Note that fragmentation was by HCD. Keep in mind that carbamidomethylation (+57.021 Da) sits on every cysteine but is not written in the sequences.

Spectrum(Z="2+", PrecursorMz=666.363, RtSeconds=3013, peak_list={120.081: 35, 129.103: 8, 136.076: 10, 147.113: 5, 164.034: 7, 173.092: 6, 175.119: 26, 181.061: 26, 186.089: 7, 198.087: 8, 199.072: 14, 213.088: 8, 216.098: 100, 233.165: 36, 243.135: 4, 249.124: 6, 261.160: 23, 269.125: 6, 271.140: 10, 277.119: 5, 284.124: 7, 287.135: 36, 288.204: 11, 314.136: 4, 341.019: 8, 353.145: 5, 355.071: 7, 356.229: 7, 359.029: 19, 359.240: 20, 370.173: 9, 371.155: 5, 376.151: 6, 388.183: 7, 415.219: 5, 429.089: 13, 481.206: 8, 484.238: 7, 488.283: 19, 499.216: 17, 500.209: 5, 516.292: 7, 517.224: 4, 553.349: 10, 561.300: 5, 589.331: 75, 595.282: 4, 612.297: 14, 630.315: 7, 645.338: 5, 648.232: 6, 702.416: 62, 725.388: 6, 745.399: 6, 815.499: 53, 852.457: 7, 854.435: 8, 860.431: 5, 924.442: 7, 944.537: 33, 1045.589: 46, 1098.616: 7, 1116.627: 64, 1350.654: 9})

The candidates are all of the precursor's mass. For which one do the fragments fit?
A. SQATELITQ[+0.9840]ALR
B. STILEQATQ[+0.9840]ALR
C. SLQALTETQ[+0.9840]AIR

A = SQATELITQ[+0.9840]ALR.

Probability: 99%
Peak identities:
175.119 y1
288.204 y2
359.240 y3
488.283 y4
589.331 y5
702.416 y6
815.499 y7
944.537 y8
1045.589 y9
1116.627 y10
216.098 b2
287.135 b3
388.183 b4
517.224 b5
630.315 b6
1098.616 y10-H2O
198.087 b2-H2O
199.072 b2-NH3
269.125 b3-H2O
370.173 b4-H2O
371.155 b4-NH3
499.216 b5-H2O
612.297 b6-H2O
725.388 b7-H2O
173.092 int AT
243.135 int EL
415.219 int ATEL